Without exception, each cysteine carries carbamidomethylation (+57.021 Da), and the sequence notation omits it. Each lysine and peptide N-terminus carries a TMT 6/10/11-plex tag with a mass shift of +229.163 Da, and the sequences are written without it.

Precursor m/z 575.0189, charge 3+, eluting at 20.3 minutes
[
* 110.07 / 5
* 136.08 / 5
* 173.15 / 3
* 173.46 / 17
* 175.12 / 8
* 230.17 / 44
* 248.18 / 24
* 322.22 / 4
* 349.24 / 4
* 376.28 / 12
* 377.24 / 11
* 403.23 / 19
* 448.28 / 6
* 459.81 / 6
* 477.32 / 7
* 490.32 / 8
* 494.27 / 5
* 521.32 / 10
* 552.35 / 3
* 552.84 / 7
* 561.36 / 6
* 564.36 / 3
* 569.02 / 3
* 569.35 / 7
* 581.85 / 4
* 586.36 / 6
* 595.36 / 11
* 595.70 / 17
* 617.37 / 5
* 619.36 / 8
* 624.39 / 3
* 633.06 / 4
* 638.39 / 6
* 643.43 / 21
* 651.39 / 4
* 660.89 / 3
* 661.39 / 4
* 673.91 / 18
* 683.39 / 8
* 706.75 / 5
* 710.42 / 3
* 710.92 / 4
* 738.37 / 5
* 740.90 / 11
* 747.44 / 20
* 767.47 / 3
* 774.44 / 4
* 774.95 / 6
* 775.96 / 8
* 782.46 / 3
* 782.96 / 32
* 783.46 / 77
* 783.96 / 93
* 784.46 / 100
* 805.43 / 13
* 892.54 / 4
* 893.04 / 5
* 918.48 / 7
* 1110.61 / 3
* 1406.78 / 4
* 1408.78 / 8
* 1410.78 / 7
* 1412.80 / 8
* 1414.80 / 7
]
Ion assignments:
230.17 → whole tag
349.24 → a1
376.28 → y1
377.24 → b1
448.28 → b2
459.81 → b4(2+)
490.32 → y2
552.84 → b6(2+)
561.36 → b3
569.02 → prec-H2O(3+)
569.35 → prec-NH3(3+)
581.85 → y6(2+)
617.37 → b7(2+)
619.36 → y3
638.39 → y7(2+)
673.91 → y8(2+)
805.43 → y5
ID: FALKGEENK, firm
Precursor mass error: +3.7 ppm
Explained intensity: 21%
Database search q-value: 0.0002
Protein: Armadillo repeat-containing protein 3 (ARMC3, Q5W041)
Protein's organism: Homo sapiens
Observed mass: 1722.035 Da

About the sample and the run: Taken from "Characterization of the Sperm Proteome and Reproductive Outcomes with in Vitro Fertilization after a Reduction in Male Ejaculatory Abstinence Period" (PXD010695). Sample origin: Homo sapiens. Peptides were generated by digestion with trypsin. Fragmentation: HCD; instrument: Orbitrap Fusion.